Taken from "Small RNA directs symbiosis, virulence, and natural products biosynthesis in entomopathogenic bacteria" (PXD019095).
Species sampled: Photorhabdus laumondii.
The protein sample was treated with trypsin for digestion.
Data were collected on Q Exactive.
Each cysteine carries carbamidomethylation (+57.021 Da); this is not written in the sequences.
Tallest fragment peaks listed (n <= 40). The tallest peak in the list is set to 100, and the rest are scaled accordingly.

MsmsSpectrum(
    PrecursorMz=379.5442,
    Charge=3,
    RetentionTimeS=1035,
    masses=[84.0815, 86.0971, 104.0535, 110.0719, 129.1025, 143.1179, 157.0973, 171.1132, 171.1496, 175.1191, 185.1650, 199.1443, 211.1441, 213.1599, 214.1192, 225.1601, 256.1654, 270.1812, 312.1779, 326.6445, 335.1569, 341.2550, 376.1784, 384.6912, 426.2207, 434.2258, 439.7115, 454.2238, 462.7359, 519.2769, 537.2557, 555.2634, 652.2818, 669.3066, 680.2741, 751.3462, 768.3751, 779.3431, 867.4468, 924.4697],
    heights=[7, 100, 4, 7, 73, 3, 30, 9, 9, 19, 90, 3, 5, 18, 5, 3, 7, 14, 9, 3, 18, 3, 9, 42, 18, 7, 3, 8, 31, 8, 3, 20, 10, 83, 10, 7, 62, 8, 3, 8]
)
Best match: VLGVVNENHR, 99%
Modifications: none
Formula: C48H81N17O15
Calculated monoisotopic mass: 1135.6098 Da
Share of listed intensity explained: 94%
Protein match: Slp family lipoprotein (GPY51_06350, A0A6L9JP30)
Protein's organism: Photorhabdus laumondii
Measured neutral mass: 1135.611 Da
Ion assignments:
175.1191,y(1)
312.1779,y(2)
426.2207,y(3)
555.2634,y(4)
669.3066,y(5)
335.1569,y(5)++
768.3751,y(6)
384.6912,y(6)++
867.4468,y(7)
434.2258,y(7)++
924.4697,y(8)
462.7359,y(8)++
519.2769,y(9)++
213.1599,b(2)
270.1812,b(3)
537.2557,y(4)-H2O
652.2818,y(5)-NH3
326.6445,y(5)-NH3++
751.3462,y(6)-NH3
376.1784,y(6)-NH3++
454.2238,y(8)-NH3++
185.1650,a(2)
129.1025,internal-GV-CO
143.1179,internal-LG-CO
157.0973,internal-GV
171.1132,internal-LG
171.1496,internal-VV-CO
199.1443,internal-VV
214.1192,internal-VN
256.1654,internal-GVV
86.0971,immonium L/I
110.0719,immonium H